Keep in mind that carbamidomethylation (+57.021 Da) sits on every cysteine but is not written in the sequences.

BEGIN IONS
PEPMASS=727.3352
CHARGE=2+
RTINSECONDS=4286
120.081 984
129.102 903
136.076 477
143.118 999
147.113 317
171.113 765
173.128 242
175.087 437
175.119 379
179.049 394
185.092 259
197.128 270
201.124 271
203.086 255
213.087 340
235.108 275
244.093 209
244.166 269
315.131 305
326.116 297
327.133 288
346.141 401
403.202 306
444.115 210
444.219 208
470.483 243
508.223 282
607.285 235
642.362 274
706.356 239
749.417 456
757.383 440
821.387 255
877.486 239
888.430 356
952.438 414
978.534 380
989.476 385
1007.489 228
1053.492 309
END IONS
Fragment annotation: 175.119 (y1 +R), 508.223 (y4 +EGM[+15.9949]), 607.285 (y5 +V), 706.356 (y6 +V), 821.387 (y7 +D), 952.438 (y8 +M), 171.113 (b2 +GL), 444.219 (y4-CH4SO), 642.362 (y6-CH4SO), 757.383 (y7-CH4SO), 888.430 (y8-CH4SO), 989.476 (y9-CH4SO), 143.118 (a2), 346.141 (internal MDV)
Peptide call: GLETTMDVVEGM[+15.9949]R - firm, 99%
Calculated monoisotopic mass: 1452.6589 Da | Intensity explained: 38% | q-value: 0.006 | Residues the ladder does not order: G1-L2, E3-T5, E10-M12

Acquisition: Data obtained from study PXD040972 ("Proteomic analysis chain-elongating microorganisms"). Cell pellets lysed by bead beating in TEAB/NaDOC/B-PER, TCA precipitation, reduction, alkylation, trypsin digestion, HLB SPE; nanoLC C18 (EASY-nLC 1200) with Q Exactive Plus Orbitrap, DDA top 10, label-free quantification. The sample: organism: Clostridium kluyveri-dominated enrichment culture; material: cell pellet; medium: mineral medium. Cleaved with trypsin. Ion dissociation was performed by HCD.